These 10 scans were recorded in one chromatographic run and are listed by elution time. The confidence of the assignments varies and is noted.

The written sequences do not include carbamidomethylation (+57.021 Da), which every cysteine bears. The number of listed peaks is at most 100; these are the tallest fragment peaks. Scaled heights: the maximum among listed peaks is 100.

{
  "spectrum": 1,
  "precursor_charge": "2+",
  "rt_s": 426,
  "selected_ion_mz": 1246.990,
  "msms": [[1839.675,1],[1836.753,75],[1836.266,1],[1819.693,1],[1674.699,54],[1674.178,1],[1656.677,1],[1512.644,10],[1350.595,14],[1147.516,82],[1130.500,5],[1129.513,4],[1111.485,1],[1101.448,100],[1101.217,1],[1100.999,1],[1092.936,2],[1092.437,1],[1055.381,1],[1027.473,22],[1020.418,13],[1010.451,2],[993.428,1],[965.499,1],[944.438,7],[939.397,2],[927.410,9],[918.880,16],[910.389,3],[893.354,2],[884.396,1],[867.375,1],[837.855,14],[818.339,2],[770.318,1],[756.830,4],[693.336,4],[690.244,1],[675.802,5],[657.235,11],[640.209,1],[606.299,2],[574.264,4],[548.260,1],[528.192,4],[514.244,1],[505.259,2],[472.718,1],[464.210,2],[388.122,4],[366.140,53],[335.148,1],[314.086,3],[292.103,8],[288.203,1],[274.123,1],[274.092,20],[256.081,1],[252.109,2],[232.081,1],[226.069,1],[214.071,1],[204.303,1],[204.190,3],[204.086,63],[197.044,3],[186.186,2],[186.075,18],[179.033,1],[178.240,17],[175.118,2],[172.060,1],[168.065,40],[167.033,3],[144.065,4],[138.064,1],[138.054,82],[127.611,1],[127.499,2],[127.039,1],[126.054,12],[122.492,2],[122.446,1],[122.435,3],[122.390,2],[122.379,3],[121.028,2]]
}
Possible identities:
  HN[Glycan:HexNAc3Hex4NeuAc1]STGCLR: probable
Matched intensity: 70%
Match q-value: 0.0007
Identified fragments: y1 at 175.118 | y2 at 288.203 | y4 at 505.259 | y5 at 606.299 | y6 at 693.336 | b2 at 252.109 | b7 at 770.318 | b6-NH3 at 640.209 | ox HexNAc fragment at 138.054 | ox HexNAc fragment at 144.065 | ox HexNAc-2H2O at 168.065 | ox HexNAc-H2O at 186.075 | ox HexNAc at 204.086 | ox NeuAc-H2O at 274.092 | ox NeuAc at 292.103 | ox HexHexNAc at 366.140 | Y0++ at 472.718 | ox Hex2HexNAc at 528.192 | Y1++ at 574.264 | ox HexHexNAcNeuAc at 657.235 | Y2++ at 675.802 | Y3++ at 756.830 | Y4++ at 837.855 | Y5++ at 918.880 | Y0 at 944.438 | Y1 at 1147.516 | Y2 at 1350.595 | Y3 at 1512.644 | Y4 at 1674.699 | Y5 at 1836.753 | internal CL at 274.123

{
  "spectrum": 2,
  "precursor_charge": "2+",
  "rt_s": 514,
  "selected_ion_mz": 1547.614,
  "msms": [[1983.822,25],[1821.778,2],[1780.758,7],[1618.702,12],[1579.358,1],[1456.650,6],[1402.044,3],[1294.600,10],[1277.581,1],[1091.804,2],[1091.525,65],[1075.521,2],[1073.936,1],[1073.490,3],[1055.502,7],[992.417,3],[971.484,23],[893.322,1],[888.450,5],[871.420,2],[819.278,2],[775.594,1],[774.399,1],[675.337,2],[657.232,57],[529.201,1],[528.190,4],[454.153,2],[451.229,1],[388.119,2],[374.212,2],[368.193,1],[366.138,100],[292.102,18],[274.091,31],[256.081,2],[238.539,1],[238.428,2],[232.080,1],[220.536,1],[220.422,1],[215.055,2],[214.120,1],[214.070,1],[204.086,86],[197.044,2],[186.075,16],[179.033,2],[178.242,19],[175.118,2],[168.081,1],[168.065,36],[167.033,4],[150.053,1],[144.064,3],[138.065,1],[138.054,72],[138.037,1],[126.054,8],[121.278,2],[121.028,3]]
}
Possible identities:
  N[Glycan:HexNAc4Hex5NeuAc2]VTAEQAR as its M+1 isotope: probable
Matched intensity: 79%
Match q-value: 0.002
Identified fragments: y1 at 175.118 | y3 at 374.212 | y6 at 675.337 | y7 at 774.399 | b4-H2O at 368.193 | ox HexNAc fragment at 138.054 | ox HexNAc fragment at 144.064 | ox HexNAc-2H2O at 168.065 | ox HexNAc-H2O at 186.075 | ox HexNAc at 204.086 | ox NeuAc-H2O at 274.091 | ox NeuAc at 292.102 | ox HexHexNAc at 366.138 | ox Hex2HexNAc at 528.190 | ox HexHexNAcNeuAc at 657.232 | Y0 at 888.450 | Y1 at 1091.525 | Y2 at 1294.600 | Y3 at 1456.650 | Y4 at 1618.702 | Y5 at 1780.758

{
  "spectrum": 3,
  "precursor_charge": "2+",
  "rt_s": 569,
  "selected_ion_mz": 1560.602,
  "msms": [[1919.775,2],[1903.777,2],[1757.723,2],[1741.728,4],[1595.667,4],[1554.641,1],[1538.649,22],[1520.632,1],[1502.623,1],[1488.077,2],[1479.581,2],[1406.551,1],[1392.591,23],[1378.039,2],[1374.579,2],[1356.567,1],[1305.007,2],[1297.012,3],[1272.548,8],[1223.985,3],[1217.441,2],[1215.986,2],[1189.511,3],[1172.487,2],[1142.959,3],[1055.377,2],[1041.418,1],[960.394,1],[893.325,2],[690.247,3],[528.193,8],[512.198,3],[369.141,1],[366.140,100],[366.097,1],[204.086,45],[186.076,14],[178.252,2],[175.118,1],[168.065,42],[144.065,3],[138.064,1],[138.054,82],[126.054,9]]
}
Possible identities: none found

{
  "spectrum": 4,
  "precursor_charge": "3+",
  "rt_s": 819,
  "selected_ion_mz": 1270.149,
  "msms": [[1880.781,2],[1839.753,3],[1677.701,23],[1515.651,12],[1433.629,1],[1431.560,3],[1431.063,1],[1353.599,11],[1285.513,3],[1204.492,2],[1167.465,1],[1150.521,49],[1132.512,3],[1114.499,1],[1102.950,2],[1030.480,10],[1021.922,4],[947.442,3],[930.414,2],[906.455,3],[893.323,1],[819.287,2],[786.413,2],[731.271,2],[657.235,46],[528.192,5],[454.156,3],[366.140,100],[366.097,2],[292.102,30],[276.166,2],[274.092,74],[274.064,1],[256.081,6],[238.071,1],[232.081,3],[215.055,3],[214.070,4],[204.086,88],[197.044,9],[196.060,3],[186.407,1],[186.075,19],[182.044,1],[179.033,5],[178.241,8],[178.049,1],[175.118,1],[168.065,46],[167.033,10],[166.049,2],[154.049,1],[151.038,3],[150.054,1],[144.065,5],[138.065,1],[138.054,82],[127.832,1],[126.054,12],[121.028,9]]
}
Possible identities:
  EDALN[Glycan:HexNAc5Hex6NeuAc3]ETR: probable
Matched intensity: 81%
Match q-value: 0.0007
Identified fragments: y1 at 175.118 | y2 at 276.166 | ox HexNAc fragment at 138.054 | ox HexNAc fragment at 144.065 | ox HexNAc-2H2O at 168.065 | ox HexNAc-H2O at 186.075 | ox HexNAc at 204.086 | ox NeuAc-H2O at 274.092 | ox NeuAc at 292.102 | ox HexHexNAc at 366.140 | ox Hex2HexNAc at 528.192 | ox HexHexNAcNeuAc at 657.235 | Y0 at 947.442 | Y1 at 1150.521 | Y2 at 1353.599 | Y3 at 1515.651 | Y4 at 1677.701 | Y5 at 1839.753

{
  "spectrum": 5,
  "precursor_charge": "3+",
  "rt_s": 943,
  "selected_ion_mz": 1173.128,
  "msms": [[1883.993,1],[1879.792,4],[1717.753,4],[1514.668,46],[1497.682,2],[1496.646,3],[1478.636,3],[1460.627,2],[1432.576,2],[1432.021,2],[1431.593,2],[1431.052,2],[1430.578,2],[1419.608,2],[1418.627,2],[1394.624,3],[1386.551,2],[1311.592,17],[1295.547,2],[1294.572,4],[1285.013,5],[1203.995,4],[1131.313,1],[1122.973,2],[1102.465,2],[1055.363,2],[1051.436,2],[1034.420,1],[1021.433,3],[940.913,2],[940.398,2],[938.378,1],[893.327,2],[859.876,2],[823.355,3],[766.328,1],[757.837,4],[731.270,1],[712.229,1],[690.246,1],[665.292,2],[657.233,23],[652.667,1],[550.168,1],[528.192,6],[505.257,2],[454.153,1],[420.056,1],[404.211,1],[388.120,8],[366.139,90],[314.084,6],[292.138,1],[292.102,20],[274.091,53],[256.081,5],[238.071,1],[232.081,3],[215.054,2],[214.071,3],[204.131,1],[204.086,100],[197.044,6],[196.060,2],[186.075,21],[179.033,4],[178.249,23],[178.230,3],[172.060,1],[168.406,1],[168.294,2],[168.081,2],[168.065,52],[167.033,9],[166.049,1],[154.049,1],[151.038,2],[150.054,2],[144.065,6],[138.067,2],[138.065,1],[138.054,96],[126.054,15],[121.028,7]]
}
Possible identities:
  FLNN[Glycan:HexNAc4Hex5NeuAc2]GTCTAEGK as its M+1 isotope: probable
Matched intensity: 76%
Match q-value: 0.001
Identified fragments: y2 at 204.131 | y4 at 404.211 | y5 at 505.257 | y6 at 665.292 | y7 at 766.328 | y8 at 823.355 | y10 at 1051.436 | y10-NH3 at 1034.420 | ox HexNAc fragment at 138.054 | ox HexNAc fragment at 144.065 | ox HexNAc-2H2O at 168.065 | ox HexNAc-H2O at 186.075 | ox HexNAc at 204.086 | ox NeuAc-H2O at 274.091 | ox NeuAc at 292.102 | ox HexHexNAc at 366.139 | ox Hex2HexNAc at 528.192 | ox HexHexNAcNeuAc at 657.233 | Y1++ at 757.837 | Y3++ at 940.398 | Y4++ at 1021.433 | Y5++ at 1102.465 | Y0 at 1311.592 | Y1 at 1514.668 | Y2 at 1717.753 | Y3 at 1879.792

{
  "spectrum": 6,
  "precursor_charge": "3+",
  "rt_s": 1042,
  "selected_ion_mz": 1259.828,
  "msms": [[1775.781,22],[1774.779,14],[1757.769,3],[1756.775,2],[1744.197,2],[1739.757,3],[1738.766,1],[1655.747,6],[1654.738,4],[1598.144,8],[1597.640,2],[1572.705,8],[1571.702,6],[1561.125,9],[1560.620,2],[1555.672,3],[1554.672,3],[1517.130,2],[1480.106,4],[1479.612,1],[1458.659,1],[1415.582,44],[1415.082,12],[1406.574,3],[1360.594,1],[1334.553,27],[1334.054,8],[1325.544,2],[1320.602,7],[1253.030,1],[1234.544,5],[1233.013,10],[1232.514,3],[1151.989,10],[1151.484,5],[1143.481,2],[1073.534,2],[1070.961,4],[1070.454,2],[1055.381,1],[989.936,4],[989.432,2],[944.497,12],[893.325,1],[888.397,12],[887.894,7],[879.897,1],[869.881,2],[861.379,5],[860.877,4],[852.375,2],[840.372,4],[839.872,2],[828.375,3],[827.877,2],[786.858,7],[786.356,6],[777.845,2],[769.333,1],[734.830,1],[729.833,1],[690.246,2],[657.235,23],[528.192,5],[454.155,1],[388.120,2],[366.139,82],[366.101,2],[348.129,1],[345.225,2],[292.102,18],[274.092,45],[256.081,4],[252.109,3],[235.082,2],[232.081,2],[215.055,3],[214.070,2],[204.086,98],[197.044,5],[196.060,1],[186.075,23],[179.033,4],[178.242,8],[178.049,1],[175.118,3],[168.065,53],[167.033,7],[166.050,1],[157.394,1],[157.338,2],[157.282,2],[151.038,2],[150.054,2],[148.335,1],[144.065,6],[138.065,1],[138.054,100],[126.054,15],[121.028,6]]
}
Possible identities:
  N[Glycan:HexNAc4Hex5NeuAc2]HSCEPCQTLAVR as its M+1 isotope: probable
Matched intensity: 69%
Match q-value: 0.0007
Identified fragments: y1 at 175.118 | y3 at 345.225 | y8 at 944.497 | y9 at 1073.534 | y11 at 1320.602 | b2 at 252.109 | b2-NH3 at 235.082 | ox HexNAc fragment at 138.054 | ox HexNAc fragment at 144.065 | ox HexNAc-2H2O at 168.065 | ox HexNAc-H2O at 186.075 | ox HexNAc at 204.086 | ox NeuAc-H2O at 274.092 | ox NeuAc at 292.102 | ox HexHexNAc at 366.139 | ox Hex2HexNAc at 528.192 | ox HexHexNAcNeuAc at 657.235 | Y0++ at 786.356 | Y1++ at 887.894 | Y2++ at 989.432 | Y3++ at 1070.454 | Y4++ at 1151.484 | Y5++ at 1232.514 | Y0 at 1571.702 | Y1 at 1774.779 | Y0++ isotope at 786.858 | Y1++ isotope at 888.397 | Y2++ isotope at 989.936 | Y3++ isotope at 1070.961 | Y4++ isotope at 1151.989 | Y5++ isotope at 1233.013 | Y0 isotope at 1572.705 | Y1 isotope at 1775.781

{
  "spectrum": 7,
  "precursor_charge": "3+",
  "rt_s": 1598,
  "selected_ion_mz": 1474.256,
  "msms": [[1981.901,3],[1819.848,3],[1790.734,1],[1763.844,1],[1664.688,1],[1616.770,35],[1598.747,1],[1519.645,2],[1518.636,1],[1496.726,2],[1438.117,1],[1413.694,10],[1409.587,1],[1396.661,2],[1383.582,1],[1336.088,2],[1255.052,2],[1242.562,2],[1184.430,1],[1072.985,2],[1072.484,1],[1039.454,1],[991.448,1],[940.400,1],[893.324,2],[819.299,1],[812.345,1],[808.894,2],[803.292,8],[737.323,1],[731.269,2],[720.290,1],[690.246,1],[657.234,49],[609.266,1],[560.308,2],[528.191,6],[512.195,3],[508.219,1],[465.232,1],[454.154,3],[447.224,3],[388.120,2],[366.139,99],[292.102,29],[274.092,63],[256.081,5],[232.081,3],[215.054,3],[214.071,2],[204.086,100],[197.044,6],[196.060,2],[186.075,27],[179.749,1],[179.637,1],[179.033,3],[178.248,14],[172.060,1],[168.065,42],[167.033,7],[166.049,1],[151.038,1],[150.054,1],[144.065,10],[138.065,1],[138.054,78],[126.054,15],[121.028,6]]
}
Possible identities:
  ITYSIVQTN[Glycan:HexNAc5Hex6Fuc1NeuAc3]CSK: probable
Matched intensity: 83%
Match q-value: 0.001
Identified fragments: y4 at 508.219 | y5 at 609.266 | y6 at 737.323 | b4 at 465.232 | y6-NH3 at 720.290 | b4-H2O at 447.224 | b5-H2O at 560.308 | ox HexNAc fragment at 138.054 | ox HexNAc fragment at 144.065 | ox HexNAc-2H2O at 168.065 | ox HexNAc-H2O at 186.075 | ox HexNAc at 204.086 | ox NeuAc-H2O at 274.092 | ox NeuAc at 292.102 | ox HexHexNAc at 366.139 | ox HexHexNAcFuc at 512.195 | ox Hex2HexNAc at 528.191 | ox HexHexNAcNeuAc at 657.234 | Y1++ at 808.894 | Y3++ at 991.448 | Y4++ at 1072.484 | Y0 at 1413.694 | Y1 at 1616.770 | Y2 at 1819.848 | Y3 at 1981.901 | Y4++ isotope at 1072.985

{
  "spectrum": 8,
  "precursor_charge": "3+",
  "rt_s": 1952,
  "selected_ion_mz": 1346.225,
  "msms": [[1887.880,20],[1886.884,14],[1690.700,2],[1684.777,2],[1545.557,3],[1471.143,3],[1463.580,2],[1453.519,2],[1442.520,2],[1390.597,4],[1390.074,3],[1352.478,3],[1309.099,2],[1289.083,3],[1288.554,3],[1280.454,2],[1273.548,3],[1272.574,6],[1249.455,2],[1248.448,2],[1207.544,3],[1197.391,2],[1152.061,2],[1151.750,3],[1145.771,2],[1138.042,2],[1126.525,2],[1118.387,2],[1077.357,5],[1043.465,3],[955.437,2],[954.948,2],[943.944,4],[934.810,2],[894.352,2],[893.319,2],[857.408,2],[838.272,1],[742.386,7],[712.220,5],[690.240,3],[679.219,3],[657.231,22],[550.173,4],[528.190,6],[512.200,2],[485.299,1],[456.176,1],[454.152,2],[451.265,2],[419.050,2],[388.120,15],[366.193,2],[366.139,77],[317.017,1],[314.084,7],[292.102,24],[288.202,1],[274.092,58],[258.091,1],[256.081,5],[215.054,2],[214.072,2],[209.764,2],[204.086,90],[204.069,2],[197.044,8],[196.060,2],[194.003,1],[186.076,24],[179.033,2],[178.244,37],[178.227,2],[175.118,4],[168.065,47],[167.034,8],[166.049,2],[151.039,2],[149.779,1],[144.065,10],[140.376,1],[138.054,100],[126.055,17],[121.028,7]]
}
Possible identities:
  LAN[Glycan:HexNAc4Hex5Fuc1NeuAc2]LTQGEDQYYLR as its M+2 isotope: probable
Matched intensity: 65%
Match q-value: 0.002
Identified fragments: y1 at 175.118 | y2 at 288.202 | y3 at 451.265 | y5 at 742.386 | y6 at 857.408 | y8 at 1043.465 | y10 at 1272.574 | ox HexNAc fragment at 138.054 | ox HexNAc fragment at 144.065 | ox HexNAc-2H2O at 168.065 | ox HexNAc-H2O at 186.076 | ox HexNAc at 204.086 | ox NeuAc-H2O at 274.092 | ox NeuAc at 292.102 | ox HexHexNAc at 366.139 | ox HexHexNAcFuc at 512.200 | ox Hex2HexNAc at 528.190 | ox HexHexNAcNeuAc at 657.231 | Y3++ at 1126.525 | Y4++ at 1207.544

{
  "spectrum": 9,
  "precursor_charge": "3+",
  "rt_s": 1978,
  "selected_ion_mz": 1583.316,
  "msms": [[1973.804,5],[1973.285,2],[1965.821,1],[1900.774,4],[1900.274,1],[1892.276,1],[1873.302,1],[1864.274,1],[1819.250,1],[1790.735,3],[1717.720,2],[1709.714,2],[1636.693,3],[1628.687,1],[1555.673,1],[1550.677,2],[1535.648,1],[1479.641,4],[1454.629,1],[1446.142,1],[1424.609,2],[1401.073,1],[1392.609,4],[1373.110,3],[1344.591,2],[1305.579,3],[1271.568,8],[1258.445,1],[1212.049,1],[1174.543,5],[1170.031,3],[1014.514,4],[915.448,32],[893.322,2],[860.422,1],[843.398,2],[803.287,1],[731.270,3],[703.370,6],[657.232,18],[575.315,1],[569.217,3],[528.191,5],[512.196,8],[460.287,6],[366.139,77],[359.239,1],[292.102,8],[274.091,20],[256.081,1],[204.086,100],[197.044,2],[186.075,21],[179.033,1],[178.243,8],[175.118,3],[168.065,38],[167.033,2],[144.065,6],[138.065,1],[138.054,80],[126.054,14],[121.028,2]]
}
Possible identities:
  GLTFQQNASSMCVPDQDTAIR, glycosylated (about 2409 Da of glycan, composition uncertain): probable
Identified fragments: y1 at 175.118 | y3 at 359.239 | y4 at 460.287 | y5 at 575.315 | y6 at 703.370 | y8 at 915.448 | y9 at 1014.514 | y10 at 1174.543 | y11 at 1305.579 | y12 at 1392.609 | y13 at 1479.641 | y14 at 1550.677 | b8 at 860.422 | b13 at 1424.609 | b15 at 1636.693 | b8-NH3 at 843.398 | ox HexNAc fragment at 138.054 | ox HexNAc fragment at 144.065 | ox HexNAc-2H2O at 168.065 | ox HexNAc-H2O at 186.075 | ox HexNAc at 204.086 | ox NeuAc-H2O at 274.091 | ox NeuAc at 292.102 | ox HexHexNAc at 366.139 | ox HexHexNAcFuc at 512.196 | ox Hex2HexNAc at 528.191 | ox HexHexNAcNeuAc at 657.232 | Y0++ at 1170.031 | Y1++ at 1271.568 | Y1+Fuc++ at 1344.591 | Y2++ at 1373.110 | Y2+Fuc++ at 1446.142

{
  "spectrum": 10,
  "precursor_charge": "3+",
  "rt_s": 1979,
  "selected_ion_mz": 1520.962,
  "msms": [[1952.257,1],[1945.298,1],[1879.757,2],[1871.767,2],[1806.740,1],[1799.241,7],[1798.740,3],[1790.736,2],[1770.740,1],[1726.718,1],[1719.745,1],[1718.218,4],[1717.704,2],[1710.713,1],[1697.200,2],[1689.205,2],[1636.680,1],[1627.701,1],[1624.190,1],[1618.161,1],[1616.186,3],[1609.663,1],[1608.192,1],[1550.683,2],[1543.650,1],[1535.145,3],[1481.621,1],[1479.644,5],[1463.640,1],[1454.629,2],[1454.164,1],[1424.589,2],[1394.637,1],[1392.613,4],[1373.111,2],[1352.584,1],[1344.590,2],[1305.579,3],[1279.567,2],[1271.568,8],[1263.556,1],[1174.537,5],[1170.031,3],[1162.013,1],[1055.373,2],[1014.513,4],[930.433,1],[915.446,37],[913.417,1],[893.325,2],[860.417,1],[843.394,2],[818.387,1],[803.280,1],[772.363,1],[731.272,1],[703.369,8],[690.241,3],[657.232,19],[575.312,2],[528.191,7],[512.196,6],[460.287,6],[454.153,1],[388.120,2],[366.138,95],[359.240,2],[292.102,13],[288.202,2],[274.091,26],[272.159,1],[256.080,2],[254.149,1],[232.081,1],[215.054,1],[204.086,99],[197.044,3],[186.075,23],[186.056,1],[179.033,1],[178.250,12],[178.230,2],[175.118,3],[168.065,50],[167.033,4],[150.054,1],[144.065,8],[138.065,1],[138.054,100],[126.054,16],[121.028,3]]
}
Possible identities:
  GLTFQQN[Glycan:HexNAc4Hex6Fuc1NeuAc1]ASSMCVPDQDTAIR: probable
Matched intensity: 82%
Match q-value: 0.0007
Identified fragments: y1 at 175.118 | y2 at 288.202 | y3 at 359.240 | y4 at 460.287 | y5 at 575.312 | y6 at 703.369 | y7 at 818.387 | y8 at 915.446 | y9 at 1014.513 | y10 at 1174.537 | y11 at 1305.579 | y12 at 1392.613 | y13 at 1479.644 | y14 at 1550.683 | b3 at 272.159 | b8 at 860.417 | b15 at 1636.680 | b3-H2O at 254.149 | b7-NH3 at 772.363 | b8-NH3 at 843.394 | b9-NH3 at 930.433 | ox HexNAc fragment at 138.054 | ox HexNAc fragment at 144.065 | ox HexNAc-2H2O at 168.065 | ox HexNAc-H2O at 186.075 | ox HexNAc at 204.086 | ox NeuAc-H2O at 274.091 | ox NeuAc at 292.102 | ox HexHexNAc at 366.138 | ox HexHexNAcFuc at 512.196 | ox Hex2HexNAc at 528.191 | ox HexHexNAcNeuAc at 657.232 | Y0++ at 1170.031 | Y1++ at 1271.568 | Y1+Fuc++ at 1344.590 | Y2++ at 1373.111 | Y4++ at 1535.145 | Y5++ at 1616.186

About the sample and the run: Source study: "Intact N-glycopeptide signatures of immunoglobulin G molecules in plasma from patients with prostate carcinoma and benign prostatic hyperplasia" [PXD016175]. Digest: trypsin. Mass spectrometer: Orbitrap Fusion Lumos. Fragmentation method: HCD.